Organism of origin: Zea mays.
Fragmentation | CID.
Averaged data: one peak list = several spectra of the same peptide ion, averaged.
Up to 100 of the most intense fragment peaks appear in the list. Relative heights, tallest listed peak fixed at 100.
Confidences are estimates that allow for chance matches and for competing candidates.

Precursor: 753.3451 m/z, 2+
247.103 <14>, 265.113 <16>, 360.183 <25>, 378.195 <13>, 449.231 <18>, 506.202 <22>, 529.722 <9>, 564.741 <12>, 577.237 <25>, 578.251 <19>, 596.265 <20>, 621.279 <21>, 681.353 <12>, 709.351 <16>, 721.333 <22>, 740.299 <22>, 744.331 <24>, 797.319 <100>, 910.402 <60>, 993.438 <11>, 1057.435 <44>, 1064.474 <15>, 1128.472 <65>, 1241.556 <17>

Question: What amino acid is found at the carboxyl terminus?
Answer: Lysine, K.

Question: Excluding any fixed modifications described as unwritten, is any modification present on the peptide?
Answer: Yes. The peptide carries the following: oxidation on M5.

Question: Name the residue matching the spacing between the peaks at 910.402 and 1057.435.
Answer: Observed difference: 147.033. Matching residue: methionine (M) with oxidation. Residue mass: 147.035.

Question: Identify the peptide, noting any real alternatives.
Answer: YTIAM[Oxidation]LGYADEDK
Confidence: 0.99
Alternatives: -

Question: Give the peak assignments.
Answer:
m/z 247.103: b2-H2O+
m/z 265.113: b2+
m/z 360.183: b3-H2O+
m/z 378.195: b3+
m/z 449.231: b4+
m/z 506.202: y4+
m/z 564.741: y10++
m/z 577.237: y5+
m/z 578.251: b5-H2O+
m/z 596.265: b5+
m/z 621.279: y11++
m/z 681.353: a6+
m/z 709.351: b6+
m/z 721.333: p-CH4SO++
m/z 740.299: y6+
m/z 744.331: p-H2O++
m/z 797.319: y7+
m/z 910.402: y8+
m/z 993.438: y9-CH4SO+
m/z 1057.435: y9+
m/z 1064.474: y10-CH4SO+
m/z 1128.472: y10+
m/z 1241.556: y11+

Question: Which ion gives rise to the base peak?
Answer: m/z 797.319 is identified as y7+, representing the last 7 residues (GYADEDK), charge 1+.

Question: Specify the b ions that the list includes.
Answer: b2, b3, b4, b5 and b6.

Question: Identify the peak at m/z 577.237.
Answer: m/z 577.237 = y5+; the last 5 residues (ADEDK), charge 1+.